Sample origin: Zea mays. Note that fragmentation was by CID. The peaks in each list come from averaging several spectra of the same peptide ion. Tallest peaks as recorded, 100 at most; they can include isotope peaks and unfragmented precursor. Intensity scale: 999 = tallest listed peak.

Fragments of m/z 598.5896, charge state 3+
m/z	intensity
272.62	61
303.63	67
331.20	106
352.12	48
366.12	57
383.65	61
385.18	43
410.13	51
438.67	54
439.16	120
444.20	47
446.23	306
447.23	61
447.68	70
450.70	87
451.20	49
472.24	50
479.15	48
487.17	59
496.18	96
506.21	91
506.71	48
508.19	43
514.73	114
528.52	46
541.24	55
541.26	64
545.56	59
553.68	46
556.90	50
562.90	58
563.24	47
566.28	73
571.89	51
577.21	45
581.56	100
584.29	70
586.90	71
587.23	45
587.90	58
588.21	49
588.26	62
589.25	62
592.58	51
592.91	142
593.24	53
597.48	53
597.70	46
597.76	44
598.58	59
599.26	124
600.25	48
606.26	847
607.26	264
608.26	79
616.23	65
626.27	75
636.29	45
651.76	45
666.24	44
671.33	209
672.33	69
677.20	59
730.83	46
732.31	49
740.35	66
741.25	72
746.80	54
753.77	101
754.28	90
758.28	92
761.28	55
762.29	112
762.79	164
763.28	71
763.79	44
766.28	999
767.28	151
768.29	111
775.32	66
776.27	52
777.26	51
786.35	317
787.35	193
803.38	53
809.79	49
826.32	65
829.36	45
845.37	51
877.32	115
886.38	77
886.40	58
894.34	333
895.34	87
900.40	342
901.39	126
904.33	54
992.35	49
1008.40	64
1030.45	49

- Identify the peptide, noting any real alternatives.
  AAKPSESN(deam)NQC(cam)C(cam)DGVR (probable, 95%)

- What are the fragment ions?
    303.63 y5++
  331.20 y3
  383.65 y6++
  385.18 b8-NH3++
  438.67 y7-H2O++
  439.16 y7-NH3++
  446.23 y4
  447.23 y4 isotope
  447.68 y7++
  450.70 b9++
  451.20 b9++ isotope
  496.18 y8-NH3++
  506.21 b10-NH3++
  506.71 b10-NH3++ isotope
  514.73 b10++
  553.68 y9-NH3++
  566.28 b6-H2O
  584.29 b6
  588.26 y5-H2O
  592.58 precursor-H2O+++
  592.91 precursor-NH3+++
  593.24 precursor-NH3+++ isotope
  598.58 precursor+++
  606.26 y5
  607.26 y5 isotope
  608.26 y5 2nd isotope
  666.24 b12-NH3++
  671.33 b7
  672.33 b7 isotope
  753.77 y13-NH3++
  754.28 y13-NH3++ isotope
  762.29 y13++
  762.79 y13++ isotope
  763.28 y13++ 2nd isotope
  763.79 y13++ 3rd isotope
  766.28 y6
  767.28 y6 isotope
  768.29 y6 2nd isotope
  786.35 b8
  787.35 b8 isotope
  826.32 y14++
  877.32 y7-NH3
  894.34 y7
  895.34 y7 isotope
  900.40 b9
  901.39 b9 isotope
  1008.40 y8

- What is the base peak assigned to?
  m/z 766.28 corresponds to y6, i.e. the last 6 residues (CCDGVR), charge 1+.

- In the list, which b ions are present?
  b6, b7, b8, b9 and b10.